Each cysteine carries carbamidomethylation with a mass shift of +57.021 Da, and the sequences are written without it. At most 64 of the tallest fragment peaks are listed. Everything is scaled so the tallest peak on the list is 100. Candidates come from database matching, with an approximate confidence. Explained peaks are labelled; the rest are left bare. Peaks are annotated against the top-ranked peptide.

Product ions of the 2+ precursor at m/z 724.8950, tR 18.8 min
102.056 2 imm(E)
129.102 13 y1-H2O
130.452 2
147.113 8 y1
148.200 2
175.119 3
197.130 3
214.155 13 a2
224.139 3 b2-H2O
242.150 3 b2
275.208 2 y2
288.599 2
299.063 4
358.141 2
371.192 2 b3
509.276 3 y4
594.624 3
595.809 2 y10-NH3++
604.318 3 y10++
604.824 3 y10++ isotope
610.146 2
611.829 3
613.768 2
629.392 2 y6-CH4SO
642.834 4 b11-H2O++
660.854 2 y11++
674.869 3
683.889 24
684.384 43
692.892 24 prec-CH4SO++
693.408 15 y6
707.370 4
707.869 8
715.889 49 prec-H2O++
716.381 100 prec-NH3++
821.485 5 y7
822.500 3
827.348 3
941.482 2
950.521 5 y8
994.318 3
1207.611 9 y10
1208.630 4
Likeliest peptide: QIEQEKLASM[+15.9949]KK
Certainty: confident, 99%
Mods: oxidation on M10
Formula: C61H109N17O21S
Theoretical neutral mass: 1447.7705 Da
Explained intensity: 69%
Measured neutral mass: 1447.775 Da

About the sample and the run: The analysed material came from Homo sapiens. Sample details: strain: HEK293T; material: cells. Protease: trypsin. Acquired with HCD fragmentation.